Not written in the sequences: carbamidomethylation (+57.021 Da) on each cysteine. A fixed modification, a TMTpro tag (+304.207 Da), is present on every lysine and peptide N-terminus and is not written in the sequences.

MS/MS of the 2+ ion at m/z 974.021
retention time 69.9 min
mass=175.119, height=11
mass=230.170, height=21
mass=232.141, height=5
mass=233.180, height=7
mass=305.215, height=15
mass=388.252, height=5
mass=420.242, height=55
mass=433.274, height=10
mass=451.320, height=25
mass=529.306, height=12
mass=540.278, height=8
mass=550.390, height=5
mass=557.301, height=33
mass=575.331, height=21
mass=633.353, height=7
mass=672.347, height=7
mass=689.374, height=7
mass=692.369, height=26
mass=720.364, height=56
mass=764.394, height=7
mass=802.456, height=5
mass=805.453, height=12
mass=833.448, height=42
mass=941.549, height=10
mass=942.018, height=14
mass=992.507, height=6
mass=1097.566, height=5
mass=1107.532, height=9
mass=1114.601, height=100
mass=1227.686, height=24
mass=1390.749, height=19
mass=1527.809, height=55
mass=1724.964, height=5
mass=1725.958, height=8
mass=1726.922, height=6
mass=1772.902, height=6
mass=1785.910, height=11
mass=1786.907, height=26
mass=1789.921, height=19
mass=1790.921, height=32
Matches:
1. DHYIPNTLNPVFGR, firm, 99%
Calculated monoisotopic mass: 1946.0335 Da | Bonds covered: 9 of 13 | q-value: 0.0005 | Organism: Homo sapiens
Fragment assignments:
m/z 175.12: y_1
m/z 232.14: y_2
m/z 305.22: whole tag
m/z 420.24: b_1
m/z 529.31: a_2
m/z 540.28: internal PNTLN
m/z 557.30: b_2
m/z 575.33: y_5
m/z 672.35: y_6-NH3
m/z 689.37: y_6
m/z 692.37: a_3
m/z 720.36: b_3
m/z 802.46: y_7
m/z 805.45: a_4
m/z 833.45: b_4
m/z 1097.57: y_10-NH3
m/z 1114.60: y_10
m/z 1227.69: y_11
m/z 1390.75: y_12
m/z 1527.81: y_13

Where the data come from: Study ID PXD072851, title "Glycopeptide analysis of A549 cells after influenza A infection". Conditions of this sample: organism: Homo sapiens; influenza A virus; strain: A549; material: cells; fraction: F13. Peptides were produced with trypsin as the protease. The peptide ions were fragmented by HCD.